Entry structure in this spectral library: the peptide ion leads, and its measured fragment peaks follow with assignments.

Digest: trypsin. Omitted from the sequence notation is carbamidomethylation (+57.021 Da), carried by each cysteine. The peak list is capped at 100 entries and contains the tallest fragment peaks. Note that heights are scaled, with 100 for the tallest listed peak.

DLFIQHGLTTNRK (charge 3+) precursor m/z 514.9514
MZ=101.0710|INT=9 "imm(Q)"
MZ=110.0712|INT=11 "imm(H)"
MZ=115.0863|INT=2
MZ=120.0805|INT=33 "imm(F)"
MZ=129.0655|INT=3
MZ=129.1018|INT=5 "y1-H2O"
MZ=131.0810|INT=2
MZ=131.1173|INT=2
MZ=136.0751|INT=2
MZ=141.1016|INT=5
MZ=143.0809|INT=2
MZ=143.1172|INT=2
MZ=147.1122|INT=2 "y1"
MZ=155.0808|INT=6
MZ=156.1013|INT=4
MZ=159.0755|INT=4
MZ=171.1485|INT=3
MZ=175.1181|INT=6
MZ=183.1119|INT=8
MZ=183.1484|INT=4
MZ=184.0959|INT=2
MZ=195.0869|INT=2 "int HG"
MZ=198.0864|INT=2 "int TN-H2O"
MZ=199.1797|INT=3
MZ=201.1225|INT=100 "a2"
MZ=211.1433|INT=2
MZ=212.1019|INT=4
MZ=215.1379|INT=2 "int LT"
MZ=216.0970|INT=2 "int TN"
MZ=219.4561|INT=2
MZ=219.4698|INT=2
MZ=220.1181|INT=2
MZ=221.1022|INT=2
MZ=228.0969|INT=3
MZ=229.1172|INT=16 "b2"
MZ=230.1113|INT=3
MZ=232.1393|INT=13
MZ=233.1638|INT=16 "int LF-CO"
MZ=238.1173|INT=2
MZ=242.1487|INT=2 "int IQ"
MZ=248.1134|INT=2
MZ=249.0974|INT=5
MZ=256.1279|INT=6
MZ=261.1581|INT=5 "int LF"
MZ=272.1704|INT=4
MZ=306.1178|INT=2
MZ=331.1640|INT=2
MZ=341.2169|INT=2
MZ=347.1661|INT=3
MZ=351.2018|INT=2
MZ=369.2114|INT=4
MZ=372.2052|INT=3
MZ=376.1842|INT=3 "b3"
MZ=379.2070|INT=2 "int IQH"
MZ=389.2156|INT=4 "int FIQ"
MZ=391.2089|INT=2
MZ=399.7120|INT=4
MZ=411.2437|INT=3
MZ=446.2324|INT=4
MZ=449.2410|INT=11
MZ=454.7374|INT=2
MZ=458.2460|INT=20
MZ=463.7603|INT=24 "y8 2+"
MZ=491.2561|INT=2
MZ=498.2800|INT=3
MZ=510.2720|INT=6
MZ=518.3022|INT=5 "y4"
MZ=518.7836|INT=14 "y9-H2O 2+"
MZ=519.2766|INT=18 "y9-NH3 2+"
MZ=526.2722|INT=5 "int FIQH"
MZ=527.7895|INT=7 "y9 2+"
MZ=547.2811|INT=11
MZ=566.8136|INT=2
MZ=575.3262|INT=2 "y10-H2O 2+"
MZ=583.2949|INT=2
MZ=584.3314|INT=13 "y10 2+"
MZ=593.8169|INT=6
MZ=614.3693|INT=2
MZ=619.3491|INT=13 "y5"
MZ=639.3547|INT=4
MZ=648.8585|INT=2 "y11-H2O 2+"
MZ=649.3556|INT=4 "y11-NH3 2+"
MZ=657.8646|INT=37 "y11 2+"
MZ=660.3652|INT=6
MZ=710.3918|INT=4
MZ=732.4357|INT=4 "y6"
MZ=761.4114|INT=5
MZ=772.4294|INT=2 "y7-NH3"
MZ=781.4319|INT=4
MZ=782.4581|INT=4
MZ=789.4544|INT=31 "y7"
MZ=798.4202|INT=4
MZ=818.4328|INT=17
MZ=830.4306|INT=2
MZ=868.4598|INT=6
MZ=915.4845|INT=8
MZ=926.5124|INT=21 "y8"
MZ=939.4961|INT=3
MZ=1037.5470|INT=2 "y9-NH3"
MZ=1054.5699|INT=6 "y9"
Posterior probability: 0.99

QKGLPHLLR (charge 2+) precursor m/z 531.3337
MZ=110.0712|INT=11 "imm(H)"
MZ=120.0807|INT=20
MZ=129.1019|INT=46
MZ=130.0804|INT=4
MZ=130.0858|INT=9
MZ=136.0753|INT=7
MZ=141.1019|INT=4
MZ=143.1174|INT=5 "int GL-CO"
MZ=147.1124|INT=7
MZ=147.1920|INT=3
MZ=150.7527|INT=3
MZ=155.1173|INT=5
MZ=157.0103|INT=3
MZ=161.4949|INT=4
MZ=171.1116|INT=5 "int GL"
MZ=175.1184|INT=37 "y1"
MZ=183.1122|INT=9
MZ=185.1274|INT=5
MZ=185.1637|INT=4
MZ=187.1436|INT=4
MZ=190.7763|INT=4
MZ=200.1387|INT=25
MZ=201.1222|INT=5
MZ=207.0132|INT=4
MZ=215.1370|INT=4
MZ=219.1454|INT=4
MZ=222.1230|INT=5
MZ=228.1335|INT=6
MZ=228.3280|INT=4
MZ=239.1493|INT=23 "b2-H2O"
MZ=240.1336|INT=20 "b2-NH3"
MZ=269.8183|INT=4
MZ=288.2016|INT=11 "y2"
MZ=297.1547|INT=12 "b3-NH3"
MZ=318.2017|INT=11 "y5 2+"
MZ=345.2233|INT=6
MZ=355.2634|INT=4
MZ=365.2162|INT=4
MZ=382.2432|INT=22
MZ=401.2848|INT=9 "y3"
MZ=409.2536|INT=7 "b4-H2O"
MZ=410.2377|INT=13 "b4-NH3"
MZ=416.2632|INT=4
MZ=467.3027|INT=6 "y8 2+"
MZ=514.2993|INT=5
MZ=521.7877|INT=5
MZ=522.3273|INT=35 "precursor-H2O 2+"
MZ=522.8217|INT=24 "precursor-NH3 2+"
MZ=538.3475|INT=7 "y4"
MZ=559.2976|INT=4
MZ=635.3959|INT=100 "y5"
MZ=647.3448|INT=11
MZ=748.4772|INT=6 "y6"
MZ=762.3734|INT=10
MZ=805.5015|INT=54 "y7"
MZ=833.4100|INT=22
MZ=863.3902|INT=4
MZ=933.6001|INT=4 "y8"
Posterior probability: 0.99

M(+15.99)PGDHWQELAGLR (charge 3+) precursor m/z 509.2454
MZ=101.0712|INT=14 "imm(Q)"
MZ=102.0550|INT=12 "imm(E)"
MZ=110.0714|INT=30 "imm(H)"
MZ=115.0866|INT=5
MZ=120.0807|INT=30
MZ=127.0863|INT=6 "int PG-CO"
MZ=129.1020|INT=14
MZ=130.0648|INT=21
MZ=132.0804|INT=5
MZ=136.0754|INT=16
MZ=143.1174|INT=8 "int GL-CO"
MZ=147.1123|INT=8
MZ=155.0809|INT=8 "int PG"
MZ=157.1330|INT=7 "int LA-CO"
MZ=158.0922|INT=11 "y1-NH3"
MZ=159.0912|INT=83 "imm(W)"
MZ=159.1120|INT=5
MZ=169.1330|INT=13
MZ=170.0594|INT=15
MZ=171.1120|INT=7 "int GL"
MZ=175.1184|INT=54 "y1"
MZ=181.0965|INT=16 "b2-CH4SO"
MZ=183.1487|INT=5
MZ=185.1279|INT=7 "int LA"
MZ=185.1646|INT=10
MZ=187.1435|INT=5
MZ=197.1278|INT=14
MZ=199.1800|INT=6
MZ=200.0732|INT=5
MZ=200.1389|INT=5
MZ=201.1229|INT=9
MZ=203.1019|INT=28
MZ=215.1380|INT=7
MZ=217.0989|INT=6 "a2"
MZ=220.2182|INT=9
MZ=231.0968|INT=25
MZ=231.6077|INT=6
MZ=242.1491|INT=7 "int LAG"
MZ=245.0941|INT=6 "b2"
MZ=253.0925|INT=5 "int DH"
MZ=255.1442|INT=6
MZ=270.1073|INT=7 "int PGD"
MZ=272.1712|INT=6
MZ=288.1181|INT=25
MZ=288.2020|INT=8 "y2"
MZ=291.1912|INT=4
MZ=291.6924|INT=6
MZ=292.1030|INT=6
MZ=298.1169|INT=5
MZ=310.1140|INT=10 "int GDH"
MZ=322.1866|INT=4
MZ=324.1444|INT=4 "int HW"
MZ=328.1970|INT=8 "y3-NH3"
MZ=338.6445|INT=11
MZ=345.2232|INT=53 "y3"
MZ=347.1579|INT=10
MZ=379.1743|INT=8
MZ=384.7202|INT=6 "y7-H2O 2+"
MZ=385.2534|INT=5
MZ=393.2220|INT=4
MZ=399.2335|INT=10 "y4-NH3"
MZ=402.6736|INT=16
MZ=407.1646|INT=11 "int PGDH"
MZ=407.1920|INT=5
MZ=408.1942|INT=6
MZ=416.2597|INT=100 "y4"
MZ=417.1483|INT=5
MZ=425.6737|INT=4
MZ=462.2070|INT=7
MZ=467.1948|INT=19
MZ=469.7376|INT=5
MZ=473.1767|INT=5
MZ=482.2367|INT=8
MZ=487.9128|INT=8 "precursor-CH4SO 3+"
MZ=490.2034|INT=48 "b5-CH4SO"
MZ=529.3438|INT=62 "y5"
MZ=554.2014|INT=11 "b5"
MZ=555.2950|INT=13 "y9 2+"
MZ=581.3753|INT=43
MZ=582.3776|INT=61
MZ=593.2448|INT=6 "int PGDHW"
MZ=603.2304|INT=10
MZ=623.3498|INT=7
MZ=631.2213|INT=9
MZ=640.3760|INT=9 "y6-H2O"
MZ=641.3172|INT=10 "y11 2+"
MZ=648.2502|INT=6
MZ=658.3861|INT=76 "y6"
MZ=676.2816|INT=8 "b6-CH4SO"
MZ=680.8412|INT=8 "y12-H2O 2+"
MZ=689.8445|INT=42 "y12 2+"
MZ=751.4077|INT=11
MZ=759.2808|INT=12
MZ=768.4370|INT=7 "y7-H2O"
MZ=769.4189|INT=28 "y7-NH3"
MZ=785.4658|INT=9
MZ=786.4523|INT=79
MZ=864.4901|INT=5
MZ=888.3228|INT=15
MZ=972.5237|INT=31 "y8"
Posterior probability: 0.99

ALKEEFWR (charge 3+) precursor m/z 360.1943
MZ=101.1074|INT=2 "imm(K)"
MZ=102.0550|INT=4 "imm(E)"
MZ=103.0543|INT=3
MZ=110.0712|INT=1
MZ=112.0756|INT=2
MZ=112.0868|INT=2 "imm(R-NH3)"
MZ=116.0705|INT=3
MZ=120.0806|INT=100 "imm(F)"
MZ=129.1019|INT=92
MZ=130.0648|INT=3
MZ=130.0858|INT=5
MZ=136.0753|INT=2
MZ=143.1174|INT=2
MZ=147.1122|INT=16
MZ=157.1077|INT=2 "y1-H2O"
MZ=157.1329|INT=36 "a2"
MZ=158.0918|INT=5 "y1-NH3"
MZ=159.0909|INT=10 "imm(W)"
MZ=171.1120|INT=1
MZ=172.5888|INT=4 "y2-NH3 2+"
MZ=175.0857|INT=1
MZ=175.1182|INT=28 "y1"
MZ=177.1016|INT=1
MZ=185.1279|INT=5 "b2"
MZ=185.1642|INT=2
MZ=187.0860|INT=1
MZ=187.1070|INT=2
MZ=195.1121|INT=3
MZ=197.1642|INT=2
MZ=213.1225|INT=4 "b4-NH3 2+"
MZ=213.1590|INT=1
MZ=215.1018|INT=4
MZ=221.0389|INT=2
MZ=225.1591|INT=3
MZ=228.1694|INT=3
MZ=229.1072|INT=1
MZ=231.1482|INT=1
MZ=233.1638|INT=42
MZ=240.1332|INT=6 "int KE-H2O"
MZ=241.1174|INT=3
MZ=242.1852|INT=7 "int LK"
MZ=246.1802|INT=35
MZ=254.6359|INT=2 "y3 2+"
MZ=258.1436|INT=3 "int KE"
MZ=259.0919|INT=2 "int EE"
MZ=261.1586|INT=9
MZ=272.1594|INT=1
MZ=286.1375|INT=2
MZ=299.1487|INT=1
MZ=306.1592|INT=2 "int FW-CO"
MZ=314.1694|INT=1
MZ=326.1593|INT=1
MZ=327.1434|INT=3
MZ=328.1851|INT=5
MZ=334.1536|INT=2 "int FW"
MZ=344.1703|INT=9 "y2-NH3"
MZ=345.2224|INT=1
MZ=351.1647|INT=2
MZ=353.2164|INT=1 "int LKE-H2O"
MZ=369.1760|INT=2 "int KEE-H2O"
MZ=371.2266|INT=3 "int LKE"
MZ=379.2070|INT=1
MZ=387.1849|INT=3 "int KEE"
MZ=399.2589|INT=2
MZ=406.1582|INT=1 "int EEF"
MZ=420.7087|INT=2
MZ=421.2048|INT=1
MZ=424.2536|INT=3 "b4-H2O"
MZ=429.7146|INT=3
MZ=430.2071|INT=3
MZ=437.1984|INT=2
MZ=438.7188|INT=4 "y6-H2O 2+"
MZ=439.2116|INT=13 "y6-NH3 2+"
MZ=442.2642|INT=5 "b4"
MZ=447.7251|INT=21 "y6 2+"
MZ=451.2025|INT=2
MZ=458.3057|INT=3
MZ=460.2745|INT=26
MZ=472.2762|INT=2
MZ=472.3234|INT=2
MZ=491.2383|INT=3 "y3-NH3"
MZ=492.2919|INT=3
MZ=495.2635|INT=2 "y7-H2O 2+"
MZ=500.2708|INT=1 "int LKEE"
MZ=504.2668|INT=4 "y7 2+"
MZ=506.2587|INT=2
MZ=508.2646|INT=22 "y3"
MZ=550.2820|INT=2
MZ=553.2959|INT=1 "b5-H2O"
MZ=571.3061|INT=6 "b5"
MZ=573.3585|INT=12
MZ=607.3009|INT=8
MZ=619.2964|INT=7 "y4-H2O"
MZ=637.3063|INT=27 "y4"
MZ=648.3809|INT=1
MZ=730.3278|INT=7
MZ=748.3380|INT=15 "y5-H2O"
MZ=766.3488|INT=76 "y5"
MZ=776.3338|INT=3
MZ=894.4423|INT=6 "y6"
Posterior probability: 0.99

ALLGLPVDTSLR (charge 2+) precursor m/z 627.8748
MZ=101.0711|INT=2
MZ=102.0550|INT=3
MZ=103.0542|INT=2
MZ=110.0714|INT=5
MZ=115.0866|INT=2
MZ=120.0805|INT=18
MZ=127.0861|INT=2
MZ=129.1019|INT=9
MZ=130.0649|INT=2
MZ=130.0860|INT=2
MZ=136.0752|INT=12
MZ=141.1019|INT=3
MZ=143.1175|INT=6 "int LG-CO"
MZ=147.1122|INT=2
MZ=157.1329|INT=23 "a2"
MZ=159.0909|INT=6
MZ=169.0964|INT=7
MZ=169.1327|INT=6 "int PV-CO"
MZ=171.1121|INT=7 "int LG"
MZ=173.1278|INT=5 "int SL-CO"
MZ=175.1181|INT=16 "y1"
MZ=183.1123|INT=3 "int SL-H2O"
MZ=183.1487|INT=3 "int LP-CO"
MZ=185.0916|INT=4
MZ=185.1277|INT=26 "b2"
MZ=185.1641|INT=4
MZ=187.0706|INT=2
MZ=187.1434|INT=4
MZ=197.1275|INT=10 "int PV"
MZ=199.1069|INT=2
MZ=199.1798|INT=5 "int LL-CO"
MZ=201.1225|INT=23 "int SL"
MZ=207.1119|INT=2
MZ=211.1428|INT=3 "int LP"
MZ=212.1023|INT=2
MZ=213.0861|INT=2
MZ=213.1588|INT=3
MZ=215.1386|INT=3
MZ=220.3934|INT=8
MZ=225.1950|INT=8
MZ=227.1744|INT=4 "int LL"
MZ=228.1333|INT=2
MZ=229.1172|INT=9
MZ=233.1633|INT=2
MZ=235.1067|INT=2
MZ=242.1115|INT=2
MZ=242.1491|INT=17
MZ=243.1334|INT=3
MZ=253.1897|INT=8
MZ=255.1444|INT=2
MZ=282.1801|INT=5
MZ=284.1226|INT=6
MZ=284.1956|INT=7 "int LLG"
MZ=288.2015|INT=2 "y2"
MZ=298.2109|INT=5 "b3"
MZ=300.1544|INT=3
MZ=310.2114|INT=5 "int LPV"
MZ=312.1545|INT=2 "int PVD"
MZ=312.1910|INT=4
MZ=327.2368|INT=8 "a4"
MZ=337.1844|INT=2
MZ=352.2578|INT=2
MZ=353.2537|INT=2
MZ=355.2322|INT=24 "b4"
MZ=366.2732|INT=3
MZ=381.2489|INT=2 "int LGLP"
MZ=394.2175|INT=12 "y7 2+"
MZ=397.2072|INT=2
MZ=423.2951|INT=3
MZ=440.3203|INT=7 "a5"
MZ=456.2846|INT=2
MZ=456.7885|INT=2
MZ=460.2864|INT=2
MZ=468.3151|INT=2 "b5"
MZ=476.2805|INT=17 "y4"
MZ=502.2964|INT=2
MZ=531.3231|INT=9
MZ=591.3080|INT=8 "y5"
MZ=609.2858|INT=2
MZ=630.3903|INT=11
MZ=690.3755|INT=4 "y6"
MZ=714.4225|INT=2
MZ=732.4006|INT=2
MZ=743.4743|INT=9
MZ=762.9294|INT=2
MZ=769.4194|INT=2 "y7-H2O"
MZ=770.4042|INT=3 "y7-NH3"
MZ=787.4274|INT=100 "y7"
MZ=812.4550|INT=2
MZ=814.5123|INT=8
MZ=834.4059|INT=2
MZ=841.4438|INT=2
MZ=900.5102|INT=6 "y8"
MZ=911.5656|INT=19
MZ=957.5323|INT=27 "y9"
MZ=983.5273|INT=2
MZ=1001.4921|INT=2
MZ=1026.5991|INT=6
MZ=1052.0649|INT=2
MZ=1070.6156|INT=12 "y10"
Posterior probability: 0.99

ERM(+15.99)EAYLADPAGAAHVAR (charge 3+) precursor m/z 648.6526
MZ=102.0550|INT=7 "a1"
MZ=103.8046|INT=7
MZ=110.0714|INT=8 "imm(H)"
MZ=112.4916|INT=7
MZ=119.0471|INT=6
MZ=122.0250|INT=7
MZ=129.1019|INT=19
MZ=130.0856|INT=9
MZ=136.0753|INT=38 "imm(Y)"
MZ=141.1020|INT=12
MZ=149.8926|INT=7
MZ=169.1327|INT=7
MZ=169.4332|INT=8
MZ=175.1187|INT=24 "y1"
MZ=185.1288|INT=10 "int LA"
MZ=191.2099|INT=8
MZ=213.0866|INT=10 "int DP"
MZ=219.5755|INT=59
MZ=219.5884|INT=13
MZ=226.1171|INT=14 "int PAG"
MZ=241.6444|INT=17 "y4 2+"
MZ=300.1536|INT=10 "int LAD"
MZ=341.1933|INT=17 "y7 2+"
MZ=345.2220|INT=9 "y3"
MZ=376.7109|INT=13 "y8 2+"
MZ=384.6683|INT=10
MZ=425.2364|INT=73 "y9 2+"
MZ=475.3643|INT=7
MZ=482.2822|INT=11 "y4"
MZ=482.7508|INT=10 "y10 2+"
MZ=492.7313|INT=15
MZ=553.3196|INT=17 "y5"
MZ=624.3546|INT=15 "y6"
MZ=633.2630|INT=19 "b5"
MZ=664.3523|INT=10 "y7-NH3"
MZ=681.3774|INT=68 "y7"
MZ=697.1132|INT=8
MZ=714.4164|INT=9
MZ=752.4138|INT=59 "y8"
MZ=756.5988|INT=9
MZ=796.3233|INT=52 "b6"
MZ=849.4672|INT=100 "y9"
MZ=874.4495|INT=8
MZ=909.4135|INT=19 "b7"
MZ=964.4899|INT=10 "y10"
MZ=965.5012|INT=13
MZ=980.4380|INT=9 "b8"
MZ=994.4875|INT=10
MZ=1031.4735|INT=58 "b9-CH4SO"
MZ=1035.5253|INT=11 "y11"
MZ=1095.4728|INT=52 "b9"
MZ=1097.4753|INT=12
MZ=1451.1915|INT=10
Posterior probability: 0.99